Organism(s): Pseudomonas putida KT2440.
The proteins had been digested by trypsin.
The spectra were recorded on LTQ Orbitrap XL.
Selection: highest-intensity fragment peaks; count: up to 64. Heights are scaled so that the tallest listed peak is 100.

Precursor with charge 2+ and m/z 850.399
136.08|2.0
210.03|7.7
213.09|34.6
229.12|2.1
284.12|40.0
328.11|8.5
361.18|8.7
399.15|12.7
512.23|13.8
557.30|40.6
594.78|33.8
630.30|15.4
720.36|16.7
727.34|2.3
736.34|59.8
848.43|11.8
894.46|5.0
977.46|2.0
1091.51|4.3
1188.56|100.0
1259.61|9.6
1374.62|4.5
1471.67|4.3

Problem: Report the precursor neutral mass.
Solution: By the relation M = (m/z − 1.00728) × 2, M is 1698.783 Da.

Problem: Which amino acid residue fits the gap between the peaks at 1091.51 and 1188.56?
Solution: Here the gap is 97.05, a match for proline (P) with its residue mass of 97.05.

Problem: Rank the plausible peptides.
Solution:
* IDPDAPNEQYPVGER | secure

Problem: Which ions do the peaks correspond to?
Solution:
immonium Y: 136.08
internal DP: 213.09
b2: 229.12
internal PDA: 284.12
internal DPD: 328.11
y3: 361.18
internal DPDA: 399.15
b5: 512.23
y5: 557.30
y10²⁺: 594.78
y11²⁺: 630.30
y6: 720.36
y13-H2O²⁺: 727.34
y13²⁺: 736.34
y7: 848.43
y8: 977.46
y9: 1091.51
y10: 1188.56
y11: 1259.61
y12: 1374.62
y13: 1471.67